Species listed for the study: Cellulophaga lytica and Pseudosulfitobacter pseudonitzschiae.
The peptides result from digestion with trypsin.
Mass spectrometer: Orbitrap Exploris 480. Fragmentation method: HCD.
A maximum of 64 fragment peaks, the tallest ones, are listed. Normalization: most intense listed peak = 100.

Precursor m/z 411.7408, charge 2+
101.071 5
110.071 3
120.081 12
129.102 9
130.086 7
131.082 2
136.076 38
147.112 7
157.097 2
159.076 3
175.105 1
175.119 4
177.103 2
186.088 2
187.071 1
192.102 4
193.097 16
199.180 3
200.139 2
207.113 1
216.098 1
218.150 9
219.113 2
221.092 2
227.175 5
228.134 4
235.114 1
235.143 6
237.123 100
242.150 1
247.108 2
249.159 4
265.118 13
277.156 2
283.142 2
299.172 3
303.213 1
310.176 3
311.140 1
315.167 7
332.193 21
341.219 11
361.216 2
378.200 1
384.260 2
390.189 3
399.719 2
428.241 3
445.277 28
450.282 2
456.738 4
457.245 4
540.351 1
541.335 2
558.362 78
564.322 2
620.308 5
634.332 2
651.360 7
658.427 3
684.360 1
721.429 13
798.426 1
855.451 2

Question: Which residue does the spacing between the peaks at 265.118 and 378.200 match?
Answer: A residue mass of 113.084, that of leucine or isoleucine (L/I), matches the observed gap of 113.082.

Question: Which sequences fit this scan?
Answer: TYLLNAK
Confidence: 99%

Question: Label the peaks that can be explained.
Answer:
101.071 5 unassigned
110.071 3 unassigned
120.081 12 unassigned
129.102 9 y1-H2O
130.086 7 y1-NH3
131.082 2 unassigned
136.076 38 immonium Y
147.112 7 y1
157.097 2 unassigned
159.076 3 unassigned
175.105 1 unassigned
175.119 4 unassigned
177.103 2 unassigned
186.088 2 NA internal
187.071 1 unassigned
192.102 4 unassigned
193.097 16 unassigned
199.180 3 LL-CO internal
200.139 2 y2-H2O
207.113 1 unassigned
216.098 1 unassigned
218.150 9 y2
219.113 2 unassigned
221.092 2 unassigned
227.175 5 LL internal
228.134 4 LN internal
235.114 1 unassigned
235.143 6 unassigned
237.123 100 a2
242.150 1 unassigned
247.108 2 b2-H2O
249.159 4 YL-CO internal
265.118 13 b2
277.156 2 YL internal
283.142 2 unassigned
299.172 3 LNA internal
303.213 1 unassigned
310.176 3 unassigned
311.140 1 unassigned
315.167 7 y3-NH3
332.193 21 y3
341.219 11 LLN internal
361.216 2 y6++
378.200 1 b3
384.260 2 unassigned
390.189 3 unassigned
399.719 2 unassigned
428.241 3 unassigned
445.277 28 y4
450.282 2 unassigned
456.738 4 unassigned
457.245 4 unassigned
540.351 1 unassigned
541.335 2 y5-NH3
558.362 78 y5
564.322 2 unassigned
620.308 5 unassigned
634.332 2 unassigned
651.360 7 unassigned
658.427 3 unassigned
684.360 1 unassigned
721.429 13 y6
798.426 1 unassigned
855.451 2 unassigned

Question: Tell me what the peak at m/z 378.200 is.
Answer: m/z 378.200 = b3; the first 3 residues (TYL), charge 1+.

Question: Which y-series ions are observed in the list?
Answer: y1, y2, y3, y4, y5 and y6.